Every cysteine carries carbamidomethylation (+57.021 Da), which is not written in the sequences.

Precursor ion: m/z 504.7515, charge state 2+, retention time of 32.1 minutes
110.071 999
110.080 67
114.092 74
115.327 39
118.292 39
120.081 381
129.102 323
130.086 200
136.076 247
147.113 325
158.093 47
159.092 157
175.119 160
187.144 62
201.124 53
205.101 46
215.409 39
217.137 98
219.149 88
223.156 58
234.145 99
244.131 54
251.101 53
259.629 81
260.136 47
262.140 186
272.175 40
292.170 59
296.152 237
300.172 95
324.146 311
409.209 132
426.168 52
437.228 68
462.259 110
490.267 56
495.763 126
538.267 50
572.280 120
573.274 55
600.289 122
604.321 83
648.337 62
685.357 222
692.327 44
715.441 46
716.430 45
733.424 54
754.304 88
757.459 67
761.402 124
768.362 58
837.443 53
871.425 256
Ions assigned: 147.11 y1 +K | 262.14 y2 +D | 409.21 y3 +F | 685.36 y5 +LY | 324.15 b2 +HW | 437.23 b3 +L | 600.29 b4 +Y | 129.10 y1-H2O | 130.09 y1-NH3 | 244.13 y2-H2O | 296.15 a2 | 272.18 int WL-CO | 300.17 int WL | 426.17 int YFD | 110.07 imm. H | 120.08 imm. F | 136.08 imm. Y | 159.09 imm. W
Candidate: HWLYFDK (confidence 0.99)
PTMs: none | Calculated monoisotopic mass: 1007.4865 Da | Intensity explained: 60% | Order taken from the database: H1-W2

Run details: The sample was taken from Scophthalmus maximus. Conditions of this sample: material: liver lipid droplets; time: 48 hours post-injection; treatment: PBS injection (control). Digestion: trypsin. The instrument was Q Exactive HF, and the fragmentation method was HCD.